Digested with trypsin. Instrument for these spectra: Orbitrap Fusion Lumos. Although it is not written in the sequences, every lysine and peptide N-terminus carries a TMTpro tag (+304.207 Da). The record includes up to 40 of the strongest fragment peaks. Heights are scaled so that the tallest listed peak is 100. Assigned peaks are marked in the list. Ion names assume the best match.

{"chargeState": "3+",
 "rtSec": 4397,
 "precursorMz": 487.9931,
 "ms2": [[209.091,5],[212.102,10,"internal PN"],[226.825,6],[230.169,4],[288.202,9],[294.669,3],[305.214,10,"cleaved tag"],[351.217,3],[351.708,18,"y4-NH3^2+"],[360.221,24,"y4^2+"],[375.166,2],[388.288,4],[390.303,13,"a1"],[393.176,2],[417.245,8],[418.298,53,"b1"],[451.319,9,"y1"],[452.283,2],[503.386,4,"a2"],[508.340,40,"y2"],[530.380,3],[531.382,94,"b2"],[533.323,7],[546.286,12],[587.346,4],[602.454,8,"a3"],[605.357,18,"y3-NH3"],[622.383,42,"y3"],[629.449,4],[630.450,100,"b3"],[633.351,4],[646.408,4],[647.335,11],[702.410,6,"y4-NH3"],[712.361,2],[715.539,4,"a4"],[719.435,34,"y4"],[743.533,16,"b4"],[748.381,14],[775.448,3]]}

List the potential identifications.
IIVIPNGK
Confidence in the match: very strong
Also possible: none found

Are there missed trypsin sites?
The peptide contains none.

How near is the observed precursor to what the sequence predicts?
Error -0.1 ppm vs. calculated m/z 487.9931.

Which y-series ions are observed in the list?
y1, y2, y3 and y4.